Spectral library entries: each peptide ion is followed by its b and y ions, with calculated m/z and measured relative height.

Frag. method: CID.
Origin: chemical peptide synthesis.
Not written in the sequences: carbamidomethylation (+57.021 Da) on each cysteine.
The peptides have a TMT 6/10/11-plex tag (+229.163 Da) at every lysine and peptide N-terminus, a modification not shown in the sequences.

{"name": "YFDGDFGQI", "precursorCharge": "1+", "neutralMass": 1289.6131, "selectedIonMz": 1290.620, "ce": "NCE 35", "msms": [[393.234, 4, "b1+"], [540.302, 7, "b2+"], [655.329, 77, "b3+"], [712.350, 5, "b4+"], [827.377, 100, "b5+"], [898.394, 2, "y8+"], [974.446, 25, "b6+"], [1031.467, 18, "b7+"], [1159.526, 58, "b8+"]]}

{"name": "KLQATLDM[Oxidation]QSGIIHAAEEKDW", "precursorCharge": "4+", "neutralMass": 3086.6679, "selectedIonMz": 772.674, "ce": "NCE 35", "msms": [[350.760, 3, "b2++"], [414.789, 10, "b3++"], [450.308, 7, "b4++"], [500.831, 10, "b5++"], [503.756, 3, "y6++"], [557.373, 13, "b6++"], [587.428, 7, "b1+"], [607.804, 37, "y8++"], [614.887, 37, "b7++"], [658.986, 7, "y15+++"], [664.346, 13, "y9++"], [671.052, 100, "b14+++"], [677.382, 40, "y3+"], [688.405, 10, "b8++"], [694.731, 80, "b15+++"], [696.680, 10, "y16+++"], [700.512, 7, "b2+"], [718.410, 20, "b16+++"], [720.888, 13, "y10++"], [730.363, 7, "y17+++"], [749.399, 10, "y11++"], [752.434, 53, "b9++"], [754.042, 27, "y18+++"], [761.424, 7, "b17+++"], [792.915, 20, "y12++"], [795.950, 7, "b10++"], [796.728, 7, "y19+++"], [804.438, 17, "b18+++"], [806.425, 23, "y4+"], [824.461, 53, "b11++"], [828.571, 7, "b3+"], [881.003, 63, "b12++"], [899.608, 10, "b4+"], [923.524, 7, "b19+++"], [930.462, 13, "y14++"], [935.467, 27, "y5+"], [937.545, 60, "b13++"], [961.867, 3, "b20+++"], [987.975, 7, "y15++"], [1006.074, 7, "b14++"], [1006.504, 60, "y6+"], [1044.517, 3, "y16++"], [1077.541, 50, "y7+"], [1130.559, 3, "y18++"], [1214.600, 23, "y8+"], [1327.684, 3, "y9+"]]}

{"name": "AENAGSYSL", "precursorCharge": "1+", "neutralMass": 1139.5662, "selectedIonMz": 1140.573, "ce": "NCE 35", "msms": [[430.250, 28, "b2+"], [544.293, 46, "b3+"], [597.288, 2, "y6+"], [615.330, 45, "b4+"], [672.351, 41, "b5+"], [759.383, 83, "b6+"], [840.373, 2, "y8+"], [922.447, 100, "b7+"], [1009.479, 87, "b8+"]]}

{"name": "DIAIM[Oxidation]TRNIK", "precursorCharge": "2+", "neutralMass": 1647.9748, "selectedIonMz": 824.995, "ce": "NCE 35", "msms": [[345.197, 8, "b1+"], [376.276, 8, "y1+"], [430.779, 2, "y5++"], [458.281, 6, "b2+"], [489.360, 1, "y2+"], [504.297, 2, "y6++"], [529.318, 6, "b3+"], [580.818, 1, "b8++"], [603.403, 5, "y3+"], [637.360, 2, "b9++"], [642.402, 7, "b4+"], [652.900, 100, "y9++"], [759.504, 3, "y4+"], [789.438, 3, "b5+"], [860.552, 3, "y5+"], [1007.587, 3, "y6+"], [1046.587, 2, "b7+"], [1120.671, 1, "y7+"], [1160.630, 2, "b8+"], [1191.708, 6, "y8+"], [1273.714, 4, "b9+"], [1304.792, 4, "y9+"]]}

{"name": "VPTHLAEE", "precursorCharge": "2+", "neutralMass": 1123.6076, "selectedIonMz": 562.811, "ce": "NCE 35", "msms": [[277.103, 3, "y2+"], [329.239, 9, "b1+"], [332.703, 53, "b4++"], [348.140, 4, "y3+"], [389.245, 62, "b5++"], [424.763, 67, "b6++"], [461.224, 7, "y4+"], [489.285, 100, "b7++"], [527.339, 13, "b3+"], [598.283, 3, "y5+"], [664.398, 30, "b4+"], [777.482, 19, "b5+"], [796.384, 6, "y7+"], [848.519, 11, "b6+"]]}

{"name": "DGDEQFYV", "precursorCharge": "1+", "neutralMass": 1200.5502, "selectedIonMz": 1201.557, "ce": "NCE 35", "msms": [[345.197, 4, "b1+"], [402.219, 3, "b2+"], [517.246, 61, "b3+"], [646.288, 27, "b4+"], [774.347, 71, "b5+"], [857.368, 1, "y7+"], [921.415, 95, "b6+"], [1084.479, 100, "b7+"]]}

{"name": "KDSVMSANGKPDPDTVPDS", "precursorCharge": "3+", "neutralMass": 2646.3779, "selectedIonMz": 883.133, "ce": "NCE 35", "msms": [[318.130, 9, "y3+"], [351.731, 5, "b2++"], [395.247, 3, "b3++"], [417.198, 1, "y4+"], [444.781, 2, "b4++"], [510.302, 2, "b5++"], [553.818, 3, "b6++"], [587.428, 3, "b1+"], [589.336, 4, "b7++"], [646.358, 4, "b8++"], [674.868, 2, "b9++"], [678.846, 2, "y11++"], [702.455, 4, "b2+"], [730.325, 16, "y7+"], [735.867, 2, "y12++"], [771.386, 48, "y13++"], [789.487, 3, "b3+"], [814.902, 3, "y14++"], [845.352, 2, "y8+"], [853.497, 30, "b10++"], [888.555, 1, "b4+"], [902.024, 2, "b11++"], [942.405, 7, "y9+"], [959.537, 100, "b12++"], [1008.064, 1, "b13++"], [1019.596, 2, "b5+"], [1030.986, 2, "y18++"], [1065.577, 12, "b14++"], [1106.628, 5, "b6+"], [1116.101, 4, "b15++"], [1165.635, 80, "b16++"], [1177.665, 2, "b7+"], [1356.684, 1, "y11+"]]}

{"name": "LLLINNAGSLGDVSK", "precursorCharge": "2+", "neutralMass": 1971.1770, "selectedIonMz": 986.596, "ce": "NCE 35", "msms": [[343.254, 24, "b1+"], [376.276, 16, "y1+"], [456.338, 62, "b2+"], [463.308, 28, "y2+"], [562.376, 96, "y3+"], [569.422, 96, "b3+"], [677.403, 11, "y4+"], [682.506, 67, "b4+"], [734.425, 53, "y5+"], [796.549, 44, "b5+"], [815.472, 2, "y14++"], [847.509, 21, "y6+"], [910.592, 45, "b6+"], [934.541, 20, "y7+"], [991.562, 23, "y8+"], [1038.651, 17, "b8+"], [1062.599, 36, "y9+"], [1125.683, 18, "b9+"], [1176.642, 39, "y10+"], [1238.767, 21, "b10+"], [1290.685, 100, "y11+"], [1295.788, 9, "b11+"], [1403.769, 58, "y12+"], [1410.815, 74, "b12+"], [1509.884, 21, "b13+"], [1516.853, 38, "y13+"], [1596.916, 14, "b14+"], [1629.937, 28, "y14+"]]}